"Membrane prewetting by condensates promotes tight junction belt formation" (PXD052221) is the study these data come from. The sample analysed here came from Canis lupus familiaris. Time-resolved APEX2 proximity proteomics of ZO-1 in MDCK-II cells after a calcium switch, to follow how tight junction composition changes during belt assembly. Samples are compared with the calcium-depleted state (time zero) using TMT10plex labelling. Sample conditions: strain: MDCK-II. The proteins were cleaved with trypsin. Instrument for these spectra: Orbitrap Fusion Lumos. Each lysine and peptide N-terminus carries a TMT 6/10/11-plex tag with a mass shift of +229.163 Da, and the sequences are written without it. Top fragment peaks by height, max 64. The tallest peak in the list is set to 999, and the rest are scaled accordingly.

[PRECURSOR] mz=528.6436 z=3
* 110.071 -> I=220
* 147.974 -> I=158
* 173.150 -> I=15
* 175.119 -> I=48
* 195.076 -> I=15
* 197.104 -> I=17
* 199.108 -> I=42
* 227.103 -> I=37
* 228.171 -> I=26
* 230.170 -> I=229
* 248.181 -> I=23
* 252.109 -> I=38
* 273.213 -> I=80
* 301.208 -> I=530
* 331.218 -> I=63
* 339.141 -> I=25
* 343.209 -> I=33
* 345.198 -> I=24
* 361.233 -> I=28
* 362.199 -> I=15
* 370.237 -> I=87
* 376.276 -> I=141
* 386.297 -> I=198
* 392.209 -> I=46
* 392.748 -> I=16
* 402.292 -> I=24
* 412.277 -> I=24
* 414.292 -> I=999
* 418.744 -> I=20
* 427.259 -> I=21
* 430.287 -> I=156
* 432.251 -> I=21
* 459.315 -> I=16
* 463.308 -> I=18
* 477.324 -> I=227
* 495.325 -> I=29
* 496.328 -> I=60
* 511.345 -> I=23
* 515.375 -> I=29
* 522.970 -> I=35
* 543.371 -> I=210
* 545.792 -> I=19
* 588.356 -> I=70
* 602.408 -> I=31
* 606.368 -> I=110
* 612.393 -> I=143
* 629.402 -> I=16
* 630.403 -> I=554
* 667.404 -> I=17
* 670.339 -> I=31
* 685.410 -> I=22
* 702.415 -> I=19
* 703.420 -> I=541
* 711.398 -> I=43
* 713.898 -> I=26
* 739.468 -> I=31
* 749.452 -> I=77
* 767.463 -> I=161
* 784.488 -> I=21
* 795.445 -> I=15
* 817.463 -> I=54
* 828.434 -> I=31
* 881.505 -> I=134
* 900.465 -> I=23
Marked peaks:
* 110.07 = imm H
* 199.11 = internal PE-CO
* 227.10 = internal PE
* 230.17 = cleaved tag
* 252.11 = internal HN
* 331.22 = b1
* 339.14 = internal SHN
* 343.21 = y4-H2O 2+
* 376.28 = y1
* 402.29 = a2
* 412.28 = b2-H2O
* 430.29 = b2
* 432.25 = b6-H2O 2+
* 459.32 = y2-H2O
* 477.32 = y2
* 515.38 = a3
* 522.97 = prec-NH3 3+
* 543.37 = b3
* 545.79 = b8-NH3 2+
* 588.36 = y3-H2O
* 602.41 = a4
* 606.37 = y3
* 612.39 = b4-H2O
* 630.40 = b4
* 685.41 = y4-H2O
* 703.42 = y4
* 739.47 = a5
* 749.45 = b5-H2O
* 767.46 = b5
* 817.46 = y5
* 881.51 = b6
Matches:
- TVISHNPETK: almost certain
Chemical formula: C64[13C]8H120N16[15N]2O21
Backbone bonds with an ion: 9 of 9
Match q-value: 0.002
Observed mass: 1582.909 Da
Order not fixed by the main ion series: none